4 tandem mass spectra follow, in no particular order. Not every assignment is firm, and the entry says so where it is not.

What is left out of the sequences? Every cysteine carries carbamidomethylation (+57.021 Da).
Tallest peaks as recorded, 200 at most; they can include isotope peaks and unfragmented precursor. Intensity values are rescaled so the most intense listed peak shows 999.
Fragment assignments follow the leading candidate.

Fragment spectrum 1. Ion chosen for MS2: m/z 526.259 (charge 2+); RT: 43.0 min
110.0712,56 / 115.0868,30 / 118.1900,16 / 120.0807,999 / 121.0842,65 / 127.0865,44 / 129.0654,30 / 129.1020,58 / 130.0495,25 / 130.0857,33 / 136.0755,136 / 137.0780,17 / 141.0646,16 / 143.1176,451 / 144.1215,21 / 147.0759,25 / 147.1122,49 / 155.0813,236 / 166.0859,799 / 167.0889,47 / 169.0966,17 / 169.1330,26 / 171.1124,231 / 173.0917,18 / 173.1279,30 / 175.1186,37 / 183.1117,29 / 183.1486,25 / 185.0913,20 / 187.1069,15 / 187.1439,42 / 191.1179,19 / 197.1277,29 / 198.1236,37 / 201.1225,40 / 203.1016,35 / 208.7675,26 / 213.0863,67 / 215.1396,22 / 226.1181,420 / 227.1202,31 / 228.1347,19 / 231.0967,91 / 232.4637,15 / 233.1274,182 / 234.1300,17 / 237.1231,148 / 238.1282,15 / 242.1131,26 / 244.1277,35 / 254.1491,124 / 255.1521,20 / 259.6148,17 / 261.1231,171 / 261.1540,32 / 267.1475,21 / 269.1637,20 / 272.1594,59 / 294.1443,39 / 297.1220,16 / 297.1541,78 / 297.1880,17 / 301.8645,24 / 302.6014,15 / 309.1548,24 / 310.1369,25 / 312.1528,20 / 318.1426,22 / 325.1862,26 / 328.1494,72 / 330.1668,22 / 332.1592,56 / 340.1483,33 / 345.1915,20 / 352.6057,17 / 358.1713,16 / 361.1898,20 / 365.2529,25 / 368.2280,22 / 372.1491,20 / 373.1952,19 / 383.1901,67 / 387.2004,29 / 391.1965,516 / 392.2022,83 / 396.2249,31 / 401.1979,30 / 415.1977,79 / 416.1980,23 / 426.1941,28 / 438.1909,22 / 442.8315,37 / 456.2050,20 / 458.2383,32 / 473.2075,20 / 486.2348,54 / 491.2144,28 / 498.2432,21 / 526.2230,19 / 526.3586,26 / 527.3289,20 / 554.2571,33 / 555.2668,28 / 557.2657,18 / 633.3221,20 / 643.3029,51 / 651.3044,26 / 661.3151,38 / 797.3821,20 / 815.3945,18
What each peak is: 166.0859 is y1 +F | 237.1231 is y2 +A | 294.1443 is y3 +G | 391.1965 is y4 +P | 554.2571 is y5 +Y | 651.3044 is y6 +P | 171.1124 is b2 +AV | 272.1594 is b3 +T | 401.1979 is b4 +E | 661.3151 is b6 +PY | 815.3945 is b8 +PG | 254.1491 is b3-H2O | 383.1901 is b4-H2O | 643.3029 is b6-H2O | 797.3821 is b8-H2O | 143.1176 is a2 | 633.3221 is a6 | 127.0865 is internal PG-CO | 129.0654 is internal GA | 155.0813 is internal PG | 173.1279 is internal VT-CO | 183.1117 is internal VT-H2O | 201.1225 is internal VT | 203.1016 is internal TE-CO | 213.0863 is internal TE-H2O | 226.1181 is internal PGA | 231.0967 is internal TE | 233.1274 is internal PY-CO | 261.1231 is internal PY | 310.1369 is internal TEP-H2O | 312.1528 is internal VTE-H2O | 318.1426 is internal YPG | 328.1494 is internal TEP | 330.1668 is internal VTE | 415.1977 is internal PYPG | 486.2348 is internal PYPGA | 491.2144 is internal TEPY | 120.0807 is imm. F | 136.0755 is imm. Y | 121.0842 is imm. F M+1 | 137.0780 is imm. Y M+1 | 144.1215 is a2 M+1 | 167.0889 is y1 M+1 | 227.1202 is internal PGA M+1 | 234.1300 is internal PY-CO M+1 | 238.1282 is y2 M+1 | 255.1521 is b3-H2O M+1 | 392.2022 is y4 M+1 | 416.1980 is internal PYPG M+1
Top hit: AVTEPYPGAF
Confidence in the match: high, 99%
Other candidates: none found
Monoisotopic mass: 1050.5022 Da
Neutral mass: 1050.503 Da
Order not shown by the fragments: A1-V2

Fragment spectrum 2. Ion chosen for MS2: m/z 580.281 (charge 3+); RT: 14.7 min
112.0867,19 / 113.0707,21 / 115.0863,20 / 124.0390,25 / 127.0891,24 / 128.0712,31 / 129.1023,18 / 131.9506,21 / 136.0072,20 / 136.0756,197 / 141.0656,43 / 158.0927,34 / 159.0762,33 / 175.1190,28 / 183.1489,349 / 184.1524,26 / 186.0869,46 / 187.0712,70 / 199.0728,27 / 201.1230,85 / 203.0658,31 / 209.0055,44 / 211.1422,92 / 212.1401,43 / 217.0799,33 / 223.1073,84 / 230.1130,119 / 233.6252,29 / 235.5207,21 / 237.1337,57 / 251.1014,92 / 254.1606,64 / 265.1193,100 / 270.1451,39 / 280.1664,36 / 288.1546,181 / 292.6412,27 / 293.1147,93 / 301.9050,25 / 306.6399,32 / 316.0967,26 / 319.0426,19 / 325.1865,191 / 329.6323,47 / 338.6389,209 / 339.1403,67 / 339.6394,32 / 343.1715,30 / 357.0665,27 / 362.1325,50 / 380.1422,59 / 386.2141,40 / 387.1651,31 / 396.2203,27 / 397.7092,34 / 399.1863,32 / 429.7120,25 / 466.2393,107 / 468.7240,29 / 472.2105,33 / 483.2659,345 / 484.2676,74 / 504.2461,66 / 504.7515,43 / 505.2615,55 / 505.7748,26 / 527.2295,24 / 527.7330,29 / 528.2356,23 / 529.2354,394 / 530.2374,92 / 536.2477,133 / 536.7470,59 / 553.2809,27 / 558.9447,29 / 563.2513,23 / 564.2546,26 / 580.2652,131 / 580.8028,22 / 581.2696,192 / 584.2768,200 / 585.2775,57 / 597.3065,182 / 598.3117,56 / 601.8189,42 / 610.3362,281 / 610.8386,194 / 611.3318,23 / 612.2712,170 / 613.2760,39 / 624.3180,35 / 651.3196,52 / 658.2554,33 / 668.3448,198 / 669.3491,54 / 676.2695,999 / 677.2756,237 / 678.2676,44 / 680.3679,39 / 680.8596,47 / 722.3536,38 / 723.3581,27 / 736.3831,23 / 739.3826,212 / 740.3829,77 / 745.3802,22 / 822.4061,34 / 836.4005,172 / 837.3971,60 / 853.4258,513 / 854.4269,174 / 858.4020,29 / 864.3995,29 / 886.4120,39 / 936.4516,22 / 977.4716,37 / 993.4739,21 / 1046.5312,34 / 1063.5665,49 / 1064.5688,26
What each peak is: 230.1130 is y2 +PN | 386.2141 is y3 +R | 483.2659 is y4 +P | 597.3065 is y5 +N | 668.3448 is y6 +A | 739.3826 is y7 +A | 853.4258 is y8 +N | 1063.5665 is y10 +PL | 343.1715 is b3 +RGE | 472.2105 is b4 +E | 529.2354 is b5 +G | 265.1193 is b5²⁺ | 676.2695 is b6 +M[+15.9949] | 338.6389 is b6²⁺ | 387.1651 is b7²⁺ +P | 886.4120 is b8 +L | 536.2477 is b10²⁺ +NA | 466.2393 is y4-NH3 | 233.6252 is y4-NH3²⁺ | 651.3196 is y6-NH3 | 722.3536 is y7-NH3 | 836.4005 is y8-NH3 | 1046.5312 is y10-NH3 | 612.2712 is b6-CH4SO | 658.2554 is b6-H2O | 329.6323 is b6-H2O²⁺ | 822.4061 is b8-CH4SO | 936.4516 is b9-CH4SO | 527.7330 is b10-NH3²⁺ | 563.2513 is b11-NH3²⁺ | 558.9447 is p-CH4SO³⁺ | 158.0927 is internal NA-CO | 159.0762 is internal GE-CO | 183.1489 is internal PL-CO | 186.0869 is internal NA | 187.0712 is internal GE | 211.1422 is internal PL | 254.1606 is internal PR | 325.1865 is internal PLN | 396.2203 is internal PLNA | 112.0867 is imm. R-NH3 | 184.1524 is internal PL-CO M+1 | 339.1403 is b6²⁺ M+1 | 339.6394 is b6²⁺ M+2 | 484.2676 is y4 M+1 | 528.2356 is b10-NH3²⁺ M+1 | 530.2374 is b5 M+1 | 536.7470 is b10²⁺ M+1 | 598.3117 is y5 M+1 | 613.2760 is b6-CH4SO M+1 | 669.3491 is y6 M+1 | 677.2756 is b6 M+1 | 723.3581 is y7-NH3 M+1 | 740.3829 is y7 M+1 | 837.3971 is y8-NH3 M+1 | 854.4269 is y8 M+1 | 1064.5688 is y10 M+1
Top hit: RGEEGM[+15.9949]PLNAANPRPN
Confidence in the match: high, 99%
Other candidates: none found
Monoisotopic mass: 1737.8217 Da
Neutral mass: 1737.821 Da
Order not shown by the fragments: R1-E3, P15-N16

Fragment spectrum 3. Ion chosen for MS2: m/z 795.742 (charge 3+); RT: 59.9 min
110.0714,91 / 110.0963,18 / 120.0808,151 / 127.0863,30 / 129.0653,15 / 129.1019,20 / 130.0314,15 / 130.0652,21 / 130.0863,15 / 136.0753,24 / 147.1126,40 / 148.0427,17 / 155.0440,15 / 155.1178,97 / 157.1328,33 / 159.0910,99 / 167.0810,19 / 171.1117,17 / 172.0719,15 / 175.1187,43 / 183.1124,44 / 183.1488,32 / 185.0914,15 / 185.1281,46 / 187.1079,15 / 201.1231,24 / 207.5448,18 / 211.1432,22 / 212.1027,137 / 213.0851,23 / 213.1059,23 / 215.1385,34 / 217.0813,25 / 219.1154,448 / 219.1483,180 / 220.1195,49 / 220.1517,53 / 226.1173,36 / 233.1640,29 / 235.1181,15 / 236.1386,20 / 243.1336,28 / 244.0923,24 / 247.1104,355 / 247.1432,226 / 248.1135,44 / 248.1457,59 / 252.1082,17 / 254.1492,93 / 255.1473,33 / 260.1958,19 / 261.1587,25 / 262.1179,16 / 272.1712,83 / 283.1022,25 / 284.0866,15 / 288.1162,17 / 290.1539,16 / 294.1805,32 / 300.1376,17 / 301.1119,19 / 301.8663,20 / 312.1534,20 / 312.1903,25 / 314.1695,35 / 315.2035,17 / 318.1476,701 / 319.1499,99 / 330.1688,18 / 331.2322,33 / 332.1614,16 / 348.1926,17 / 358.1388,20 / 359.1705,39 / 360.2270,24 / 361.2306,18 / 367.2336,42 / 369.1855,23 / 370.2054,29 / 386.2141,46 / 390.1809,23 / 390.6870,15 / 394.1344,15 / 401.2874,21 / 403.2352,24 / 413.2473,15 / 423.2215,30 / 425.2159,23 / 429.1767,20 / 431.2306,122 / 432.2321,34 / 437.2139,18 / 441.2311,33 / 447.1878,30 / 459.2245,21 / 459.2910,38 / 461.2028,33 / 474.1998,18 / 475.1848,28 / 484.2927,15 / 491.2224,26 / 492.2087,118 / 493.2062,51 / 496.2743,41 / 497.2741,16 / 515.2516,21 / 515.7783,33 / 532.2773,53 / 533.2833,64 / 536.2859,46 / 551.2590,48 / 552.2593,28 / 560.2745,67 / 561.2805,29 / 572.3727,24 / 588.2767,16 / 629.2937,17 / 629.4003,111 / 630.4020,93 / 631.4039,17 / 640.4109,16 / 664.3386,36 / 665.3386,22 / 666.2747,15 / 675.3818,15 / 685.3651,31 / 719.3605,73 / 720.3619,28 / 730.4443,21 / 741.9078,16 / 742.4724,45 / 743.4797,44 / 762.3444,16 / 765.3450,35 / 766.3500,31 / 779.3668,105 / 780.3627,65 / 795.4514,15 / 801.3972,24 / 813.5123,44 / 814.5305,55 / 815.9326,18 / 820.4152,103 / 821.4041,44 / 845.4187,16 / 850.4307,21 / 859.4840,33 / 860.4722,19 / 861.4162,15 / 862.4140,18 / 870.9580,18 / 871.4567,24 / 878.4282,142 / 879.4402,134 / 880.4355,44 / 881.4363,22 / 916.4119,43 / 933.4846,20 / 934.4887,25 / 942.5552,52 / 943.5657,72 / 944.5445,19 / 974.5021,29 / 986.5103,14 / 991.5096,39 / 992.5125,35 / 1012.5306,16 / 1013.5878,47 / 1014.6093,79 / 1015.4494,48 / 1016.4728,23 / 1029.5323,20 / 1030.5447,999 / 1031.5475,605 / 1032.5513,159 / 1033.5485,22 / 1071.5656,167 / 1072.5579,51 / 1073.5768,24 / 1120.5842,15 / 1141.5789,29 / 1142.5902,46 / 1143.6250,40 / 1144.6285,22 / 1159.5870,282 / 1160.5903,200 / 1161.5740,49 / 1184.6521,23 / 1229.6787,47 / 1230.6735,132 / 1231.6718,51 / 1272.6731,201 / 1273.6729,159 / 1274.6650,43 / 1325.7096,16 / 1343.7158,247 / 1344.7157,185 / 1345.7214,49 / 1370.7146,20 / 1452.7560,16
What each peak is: 175.1187 is y1 +R | 401.2874 is y3 +LI | 629.4003 is y5 +LD | 315.2035 is y5²⁺ | 730.4443 is y6 +T | 859.4840 is y7 +E | 974.5021 is y8 +D | 1071.5656 is y9 +P | 536.2859 is y9²⁺ | 1184.6521 is y10 +L | 1370.7146 is y11 +W | 870.9580 is y14²⁺ +K[+27.9949]DV | 1030.5447 is y17²⁺ +VYG | 425.2159 is b4 | 588.2767 is b5 +Y | 801.3972 is b7 +GK[+27.9949] | 916.4119 is b8 +D | 1452.7560 is y12-NH3 | 492.2087 is internal YGK[+27.9949]D | 110.0714 is imm. H | 136.0753 is imm. Y | 159.0910 is imm. W | 630.4020 is y5 M+1 | 631.4039 is y5 M+2 | 871.4567 is y14²⁺ M+1
Top hit: STHVYGK[+27.9949]DVWLPDETLDLIR
Confidence in the match: medium, 65%
Other candidates: none found
Neutral mass: 2384.204 Da

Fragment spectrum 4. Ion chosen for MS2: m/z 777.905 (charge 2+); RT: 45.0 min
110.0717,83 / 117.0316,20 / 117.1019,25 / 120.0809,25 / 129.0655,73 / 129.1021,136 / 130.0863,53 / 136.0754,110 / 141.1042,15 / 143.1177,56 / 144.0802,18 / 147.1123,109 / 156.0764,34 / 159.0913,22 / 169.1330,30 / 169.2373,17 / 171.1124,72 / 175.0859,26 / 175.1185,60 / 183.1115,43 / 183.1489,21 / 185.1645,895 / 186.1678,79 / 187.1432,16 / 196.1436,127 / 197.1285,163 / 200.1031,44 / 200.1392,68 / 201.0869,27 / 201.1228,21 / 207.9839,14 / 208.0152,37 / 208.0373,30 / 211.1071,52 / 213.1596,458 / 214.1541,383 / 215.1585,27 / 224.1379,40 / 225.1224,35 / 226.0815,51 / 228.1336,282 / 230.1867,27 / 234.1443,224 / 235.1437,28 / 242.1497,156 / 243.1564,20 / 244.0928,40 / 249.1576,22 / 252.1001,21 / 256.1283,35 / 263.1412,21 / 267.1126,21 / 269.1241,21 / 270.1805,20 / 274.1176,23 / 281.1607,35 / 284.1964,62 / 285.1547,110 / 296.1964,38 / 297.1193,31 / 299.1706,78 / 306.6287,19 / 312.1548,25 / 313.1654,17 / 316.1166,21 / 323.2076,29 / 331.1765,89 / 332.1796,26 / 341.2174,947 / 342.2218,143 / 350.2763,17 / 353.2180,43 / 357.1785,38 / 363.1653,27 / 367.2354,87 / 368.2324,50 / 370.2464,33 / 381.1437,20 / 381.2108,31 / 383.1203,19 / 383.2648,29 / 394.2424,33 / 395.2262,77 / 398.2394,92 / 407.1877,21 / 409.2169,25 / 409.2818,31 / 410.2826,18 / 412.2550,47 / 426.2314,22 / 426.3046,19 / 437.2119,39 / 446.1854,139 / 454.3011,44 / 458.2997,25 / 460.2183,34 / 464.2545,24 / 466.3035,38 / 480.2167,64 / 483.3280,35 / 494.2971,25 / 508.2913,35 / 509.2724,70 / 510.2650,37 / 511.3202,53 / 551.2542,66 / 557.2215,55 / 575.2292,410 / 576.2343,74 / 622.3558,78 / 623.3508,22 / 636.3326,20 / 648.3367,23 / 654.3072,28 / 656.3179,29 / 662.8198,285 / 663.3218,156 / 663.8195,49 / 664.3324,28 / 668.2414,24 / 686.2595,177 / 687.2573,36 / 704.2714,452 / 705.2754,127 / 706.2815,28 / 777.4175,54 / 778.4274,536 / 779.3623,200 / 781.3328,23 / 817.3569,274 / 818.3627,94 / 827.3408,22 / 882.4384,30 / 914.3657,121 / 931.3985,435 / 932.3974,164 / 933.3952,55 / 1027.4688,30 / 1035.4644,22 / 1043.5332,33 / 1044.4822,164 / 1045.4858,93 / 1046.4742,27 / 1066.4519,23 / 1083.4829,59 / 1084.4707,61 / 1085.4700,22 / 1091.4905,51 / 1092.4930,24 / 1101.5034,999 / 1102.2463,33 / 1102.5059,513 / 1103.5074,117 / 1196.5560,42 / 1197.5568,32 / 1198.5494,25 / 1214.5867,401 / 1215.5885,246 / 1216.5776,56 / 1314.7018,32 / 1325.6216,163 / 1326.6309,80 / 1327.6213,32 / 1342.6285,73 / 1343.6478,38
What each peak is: 147.1123 is y1 +K | 234.1443 is y2 +S | 446.1854 is y4 +D[-18.0106]D | 575.2292 is y5 +E | 704.2714 is y6 +E | 817.3569 is y7 +I | 931.3985 is y8 +N | 1044.4822 is y9 +L | 1101.5034 is y10 +G | 551.2542 is y10²⁺ | 1214.5867 is y11 +I | 213.1596 is b2 +LV | 341.2174 is b3 +Q | 454.3011 is b4 +I | 511.3202 is b5 +G | 129.1021 is y1-H2O | 130.0863 is y1-NH3 | 557.2215 is y5-H2O | 686.2595 is y6-H2O | 914.3657 is y8-NH3 | 1083.4829 is y10-H2O | 1084.4707 is y10-NH3 | 1325.6216 is y12-NH3 | 662.8198 is y12-H2O²⁺ | 323.2076 is b3-H2O | 494.2971 is b5-NH3 | 185.1645 is a2 | 426.3046 is a4 | 483.3280 is a5 | 143.1177 is internal IG-CO | 171.1124 is internal IG | 200.1392 is internal VQ-CO | 214.1541 is internal QI-CO | 228.1336 is internal VQ | 242.1497 is internal QI | 284.1964 is internal IGL | 285.1547 is internal GLN | 299.1706 is internal QIG | 357.1785 is internal NIE | 398.2394 is internal VQIG | 412.2550 is internal QIGL | 186.1678 is a2 M+1 | 215.1585 is internal QI-CO M+1 | 342.2218 is b3 M+1 | 576.2343 is y5 M+1 | 663.3218 is y12-H2O²⁺ M+1 | 663.8195 is y12-H2O²⁺ M+2 | 687.2573 is y6-H2O M+1 | 705.2754 is y6 M+1 | 706.2815 is y6 M+2 | 818.3627 is y7 M+1 | 932.3974 is y8 M+1 | 933.3952 is y8 M+2 | 1045.4858 is y9 M+1 | 1085.4700 is y10-NH3 M+1 | 1102.5059 is y10 M+1 | 1103.5074 is y10 M+2 | 1215.5885 is y11 M+1 | 1326.6309 is y12-NH3 M+1
Top hit: LVQIGLNIEED[-18.0106]DSK
Confidence in the match: low, 45%
Other candidates: LVQIGLNIEEDD[-18.0106]SK - low, 45%
Too few site-determining ions to place the modification firmly.
Neutral mass: 1553.795 Da

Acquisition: enzyme=trypsin. The mass spectrometer used was Q Exactive, with HCD as the fragmentation method.